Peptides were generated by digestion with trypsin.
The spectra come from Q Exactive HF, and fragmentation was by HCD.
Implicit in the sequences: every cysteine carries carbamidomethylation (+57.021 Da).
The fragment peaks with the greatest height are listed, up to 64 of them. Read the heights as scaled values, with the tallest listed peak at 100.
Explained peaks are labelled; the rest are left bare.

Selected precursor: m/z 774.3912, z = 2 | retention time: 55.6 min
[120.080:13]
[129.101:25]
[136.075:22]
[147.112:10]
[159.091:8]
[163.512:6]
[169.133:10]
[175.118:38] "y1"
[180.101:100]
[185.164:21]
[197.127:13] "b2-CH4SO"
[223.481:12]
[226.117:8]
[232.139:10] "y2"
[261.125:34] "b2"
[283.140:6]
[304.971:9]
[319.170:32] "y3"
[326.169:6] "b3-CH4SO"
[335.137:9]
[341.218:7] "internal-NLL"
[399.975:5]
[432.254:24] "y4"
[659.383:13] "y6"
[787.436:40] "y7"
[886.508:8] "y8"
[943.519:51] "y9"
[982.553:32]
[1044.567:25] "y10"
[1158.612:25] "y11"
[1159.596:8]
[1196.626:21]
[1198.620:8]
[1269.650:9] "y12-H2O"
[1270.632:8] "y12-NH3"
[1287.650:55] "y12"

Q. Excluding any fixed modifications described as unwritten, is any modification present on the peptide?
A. Yes, it has oxidation on M2.

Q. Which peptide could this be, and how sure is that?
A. IM(ox)ENTGVQNLLSGR (very high)